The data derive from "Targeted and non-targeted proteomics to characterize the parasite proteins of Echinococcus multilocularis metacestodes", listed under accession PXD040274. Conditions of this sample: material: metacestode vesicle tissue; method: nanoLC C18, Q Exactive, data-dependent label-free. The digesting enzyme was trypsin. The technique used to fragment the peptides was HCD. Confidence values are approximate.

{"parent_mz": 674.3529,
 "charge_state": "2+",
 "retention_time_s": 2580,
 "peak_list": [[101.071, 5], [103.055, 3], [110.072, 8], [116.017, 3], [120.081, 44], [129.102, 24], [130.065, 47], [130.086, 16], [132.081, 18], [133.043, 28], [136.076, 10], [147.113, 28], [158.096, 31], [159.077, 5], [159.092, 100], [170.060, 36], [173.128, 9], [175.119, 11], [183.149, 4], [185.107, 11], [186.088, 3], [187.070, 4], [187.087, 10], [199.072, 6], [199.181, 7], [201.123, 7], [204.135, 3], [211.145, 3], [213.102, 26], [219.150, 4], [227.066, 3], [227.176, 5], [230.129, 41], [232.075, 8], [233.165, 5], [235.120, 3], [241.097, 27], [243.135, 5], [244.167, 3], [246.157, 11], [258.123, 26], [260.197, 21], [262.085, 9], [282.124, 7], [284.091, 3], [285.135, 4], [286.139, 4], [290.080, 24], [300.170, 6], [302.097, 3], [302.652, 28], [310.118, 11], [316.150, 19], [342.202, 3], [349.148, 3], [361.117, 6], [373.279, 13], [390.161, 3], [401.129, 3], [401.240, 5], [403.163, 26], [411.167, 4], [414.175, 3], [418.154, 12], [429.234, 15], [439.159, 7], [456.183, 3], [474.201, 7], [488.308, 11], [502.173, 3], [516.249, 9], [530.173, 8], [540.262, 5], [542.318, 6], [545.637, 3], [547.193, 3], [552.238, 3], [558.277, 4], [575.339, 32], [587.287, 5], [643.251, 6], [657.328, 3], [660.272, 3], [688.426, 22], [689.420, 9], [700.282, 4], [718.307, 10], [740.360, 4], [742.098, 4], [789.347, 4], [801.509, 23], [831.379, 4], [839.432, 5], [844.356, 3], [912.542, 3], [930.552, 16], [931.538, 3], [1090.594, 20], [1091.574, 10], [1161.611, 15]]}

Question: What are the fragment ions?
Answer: y1 +K at 147.113 | y2 +I at 260.197 | y3 +I at 373.279 | y4 +D at 488.308 | y5 +S at 575.339 | y6 +I at 688.426 | y7 +L at 801.509 | y8 +E at 930.552 | y9 +C(+57.02) at 1090.594 | y10 +A at 1161.611 | b2 +WA at 258.123 | b3 +C(+57.02) at 418.154 | b4 +E at 547.193 | b5 +L at 660.272 | y1-H2O at 129.102 | y1-NH3 at 130.086 | y8-H2O at 912.542 | a2 at 230.129 | a3 at 390.161 | ISD internal at 316.150 | DII internal at 342.202 | AC(+57.02)E internal at 361.117 | C(+57.02)EL internal at 403.163 | LISD internal at 429.234 | AC(+57.02)EL internal at 474.201 | C(+57.02)ELI internal at 516.249 | C(cam) immonium at 133.043 | W immonium at 159.092

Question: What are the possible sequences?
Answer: WAC(+57.02)ELISDIIK (confidence 0.99)

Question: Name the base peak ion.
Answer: For m/z 159.092, the assignment is W immonium: the immonium ion of tryptophan.

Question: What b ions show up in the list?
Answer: b2, b3, b4 and b5.